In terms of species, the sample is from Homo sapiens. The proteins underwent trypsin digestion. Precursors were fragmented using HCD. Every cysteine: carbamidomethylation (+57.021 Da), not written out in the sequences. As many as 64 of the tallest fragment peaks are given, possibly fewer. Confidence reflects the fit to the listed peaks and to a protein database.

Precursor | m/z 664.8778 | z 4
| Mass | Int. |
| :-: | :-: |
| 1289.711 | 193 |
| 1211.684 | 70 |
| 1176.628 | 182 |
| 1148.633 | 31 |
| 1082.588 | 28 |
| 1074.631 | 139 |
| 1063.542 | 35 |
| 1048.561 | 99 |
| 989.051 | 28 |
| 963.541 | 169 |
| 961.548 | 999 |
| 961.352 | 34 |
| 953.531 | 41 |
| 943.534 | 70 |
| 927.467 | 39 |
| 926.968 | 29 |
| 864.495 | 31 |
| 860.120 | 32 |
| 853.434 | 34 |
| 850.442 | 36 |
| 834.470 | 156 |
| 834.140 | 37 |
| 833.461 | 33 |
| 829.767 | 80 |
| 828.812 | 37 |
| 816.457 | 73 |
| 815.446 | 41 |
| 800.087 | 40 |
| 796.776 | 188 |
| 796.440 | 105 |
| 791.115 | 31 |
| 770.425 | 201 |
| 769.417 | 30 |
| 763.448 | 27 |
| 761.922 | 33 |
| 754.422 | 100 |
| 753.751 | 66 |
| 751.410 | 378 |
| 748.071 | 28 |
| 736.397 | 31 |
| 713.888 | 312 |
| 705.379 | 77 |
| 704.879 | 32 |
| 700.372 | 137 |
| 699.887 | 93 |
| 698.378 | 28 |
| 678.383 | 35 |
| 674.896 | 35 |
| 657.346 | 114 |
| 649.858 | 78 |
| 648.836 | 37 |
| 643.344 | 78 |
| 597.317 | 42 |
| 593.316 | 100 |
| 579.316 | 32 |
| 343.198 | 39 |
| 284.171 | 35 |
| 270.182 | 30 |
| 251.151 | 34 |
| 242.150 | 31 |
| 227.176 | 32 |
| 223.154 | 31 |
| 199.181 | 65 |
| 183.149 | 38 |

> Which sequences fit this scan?
* [Carbamyl]-ILQTMLRQSAFLHLPLPEQIHK (prob. 99%)

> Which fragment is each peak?
- 284.171: y2
- 751.410: y6
- 864.495: y7
- 961.548: y8
- 1074.631: y9
- 1211.684: y10
- 815.446: y14++
- 753.751: y19+++
- 796.440: y20+++
- 834.140: y21+++
- 270.182: b2
- 593.316: b10++
- 953.531: b16++
- 943.534: y8-H2O
- 343.198: int(LQT)
- 678.383: int(PLPEQI)
- 796.776: y20+++ isotope

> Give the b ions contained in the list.
b2, b10 and b16.